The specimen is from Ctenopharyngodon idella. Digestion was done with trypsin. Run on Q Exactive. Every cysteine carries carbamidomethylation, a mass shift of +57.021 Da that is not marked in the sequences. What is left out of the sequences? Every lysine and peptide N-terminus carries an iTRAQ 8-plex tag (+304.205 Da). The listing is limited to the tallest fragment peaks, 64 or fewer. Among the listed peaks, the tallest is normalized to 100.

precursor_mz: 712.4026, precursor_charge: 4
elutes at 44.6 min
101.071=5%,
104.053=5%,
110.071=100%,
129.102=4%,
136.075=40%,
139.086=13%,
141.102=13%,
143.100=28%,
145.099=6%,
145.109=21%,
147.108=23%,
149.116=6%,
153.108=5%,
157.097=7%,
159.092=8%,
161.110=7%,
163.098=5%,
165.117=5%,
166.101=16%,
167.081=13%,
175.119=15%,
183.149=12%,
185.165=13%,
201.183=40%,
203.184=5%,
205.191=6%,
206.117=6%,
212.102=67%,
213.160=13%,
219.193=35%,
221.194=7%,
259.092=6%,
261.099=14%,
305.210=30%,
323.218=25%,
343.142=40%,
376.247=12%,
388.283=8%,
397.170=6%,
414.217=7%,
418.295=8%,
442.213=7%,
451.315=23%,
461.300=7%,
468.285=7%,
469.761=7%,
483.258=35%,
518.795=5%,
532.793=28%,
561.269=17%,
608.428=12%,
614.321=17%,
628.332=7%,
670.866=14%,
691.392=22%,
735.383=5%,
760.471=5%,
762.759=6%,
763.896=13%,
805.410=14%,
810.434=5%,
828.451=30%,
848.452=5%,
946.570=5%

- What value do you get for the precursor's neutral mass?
  Result 2845.581 Da; calc: (m/z − 1.00728) × 4.

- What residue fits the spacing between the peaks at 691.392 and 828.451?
  Between the peaks lies a gap of 137.059, matching histidine (H), for which the residue mass is 137.059.

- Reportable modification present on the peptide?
  None to report.

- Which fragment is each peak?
  y5 = 561.269; b1 = 376.247; b4 = 691.392; b5 = 828.451; b6++ = 483.258; b7++ = 532.793; b8++ = 614.321; b9++ = 670.866; b10++ = 735.383; b11++ = 763.896; b5-H2O = 810.434; b12-H2O++ = 805.410; internal-PNM = 343.142; internal-PNMV = 442.213; imm. M = 104.053; imm. H = 110.071; imm. Y = 136.075; intact tag = 305.210

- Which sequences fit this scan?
  ALSDHHVYLEGTLLKPNMVT
Assignment confidence: 90%

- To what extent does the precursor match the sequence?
  The m/z calculates to 712.3978, so the error is +6.7 ppm.

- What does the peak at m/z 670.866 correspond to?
  m/z 670.866 is assigned as b9++, that is, the first 9 residues (ALSDHHVYL), charge 2+.